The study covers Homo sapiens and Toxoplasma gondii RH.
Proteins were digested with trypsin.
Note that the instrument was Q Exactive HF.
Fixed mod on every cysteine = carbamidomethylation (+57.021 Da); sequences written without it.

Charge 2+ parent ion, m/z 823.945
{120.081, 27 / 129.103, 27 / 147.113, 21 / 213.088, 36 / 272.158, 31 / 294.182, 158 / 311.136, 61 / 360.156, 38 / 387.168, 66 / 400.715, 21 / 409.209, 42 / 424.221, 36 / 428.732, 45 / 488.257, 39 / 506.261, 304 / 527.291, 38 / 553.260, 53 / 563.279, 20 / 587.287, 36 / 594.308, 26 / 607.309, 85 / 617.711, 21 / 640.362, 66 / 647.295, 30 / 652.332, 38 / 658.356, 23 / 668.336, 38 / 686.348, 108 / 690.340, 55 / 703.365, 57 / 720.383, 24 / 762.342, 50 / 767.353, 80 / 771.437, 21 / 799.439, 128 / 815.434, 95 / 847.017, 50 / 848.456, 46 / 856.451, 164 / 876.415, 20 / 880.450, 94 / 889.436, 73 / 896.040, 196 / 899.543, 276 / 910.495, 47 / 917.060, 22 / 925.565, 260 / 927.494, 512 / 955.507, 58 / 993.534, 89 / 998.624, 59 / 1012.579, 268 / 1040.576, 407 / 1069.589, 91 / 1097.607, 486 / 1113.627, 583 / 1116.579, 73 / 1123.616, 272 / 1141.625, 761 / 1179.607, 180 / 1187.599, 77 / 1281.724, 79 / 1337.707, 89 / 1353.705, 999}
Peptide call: RDDLSVLGALTPDFK
Confidence: secure
Formula: C73H119N19O24
Calculated mass: 1645.8675 Da
Matched intensity: 65%
Protein match: Rhoptry protein ROP9 (BN1205_103560, A0A125YHP1)
Peak assignments: 120.081 F immonium | 129.103 y1-H2O | 147.113 y1 | 213.088 internal PD | 294.182 y2 | 360.156 internal PDF | 387.168 b3 | 409.209 y3 | 428.732 b8++ | 488.257 y4-H2O | 506.261 y4 | 587.287 b5 | 607.309 y5 | 658.356 a6 | 668.336 b6-H2O | 686.348 b6 | 703.365 y6-NH3 | 771.437 a7 | 799.439 b7 | 815.434 precursor-NH3++ | 848.456 y8 | 856.451 b8 | 927.494 b9 | 1012.579 a10 | 1040.576 b10 | 1113.627 a11 | 1123.616 b11-H2O | 1141.625 b11 | 1353.705 b13